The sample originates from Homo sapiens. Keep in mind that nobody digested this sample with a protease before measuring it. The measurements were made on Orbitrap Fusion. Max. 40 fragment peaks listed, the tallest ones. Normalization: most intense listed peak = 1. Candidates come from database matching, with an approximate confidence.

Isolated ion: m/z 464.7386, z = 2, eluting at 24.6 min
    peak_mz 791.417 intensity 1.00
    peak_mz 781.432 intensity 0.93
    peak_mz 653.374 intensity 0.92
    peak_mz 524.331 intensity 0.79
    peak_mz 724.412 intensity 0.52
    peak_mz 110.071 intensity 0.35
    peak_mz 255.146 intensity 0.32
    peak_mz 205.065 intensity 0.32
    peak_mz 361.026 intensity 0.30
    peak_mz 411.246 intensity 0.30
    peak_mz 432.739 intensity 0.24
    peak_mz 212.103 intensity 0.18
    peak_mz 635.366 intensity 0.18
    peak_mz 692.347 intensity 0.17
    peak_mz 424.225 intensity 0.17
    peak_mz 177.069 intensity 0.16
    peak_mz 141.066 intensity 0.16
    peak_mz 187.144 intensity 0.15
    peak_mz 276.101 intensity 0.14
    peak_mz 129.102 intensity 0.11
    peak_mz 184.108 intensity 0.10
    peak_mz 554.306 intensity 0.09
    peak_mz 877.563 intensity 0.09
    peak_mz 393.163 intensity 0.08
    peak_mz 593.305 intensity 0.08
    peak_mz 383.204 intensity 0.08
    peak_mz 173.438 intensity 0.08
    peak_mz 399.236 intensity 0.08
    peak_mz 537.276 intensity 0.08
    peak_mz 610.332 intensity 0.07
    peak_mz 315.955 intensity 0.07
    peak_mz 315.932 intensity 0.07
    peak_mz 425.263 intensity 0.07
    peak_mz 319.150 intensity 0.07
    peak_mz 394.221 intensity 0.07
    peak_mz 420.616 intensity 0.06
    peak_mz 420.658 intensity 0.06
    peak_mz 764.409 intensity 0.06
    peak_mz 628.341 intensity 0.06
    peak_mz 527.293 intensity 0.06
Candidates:
  M[Oxidation]GAEIRHV - 0.65
  M[Oxidation]GAELRHV - 0.35
Observed mass: 927.463 Da
Explained peaks under the best match: y2 at 255.15; y3 at 411.25; y4 at 524.33; y5 at 653.37; y6 at 724.41; y7 at 781.43; b2 at 205.07; b3 at 276.10; y3-NH3 at 394.22; y5-H2O at 635.37; y7-NH3 at 764.41; b2-CH4SO at 141.07; b3-CH4SO at 212.10; b6-CH4SO at 610.33; a2 at 177.07; parent-CH4SO^2+ at 432.74; int EIR at 399.24; immonium H at 110.07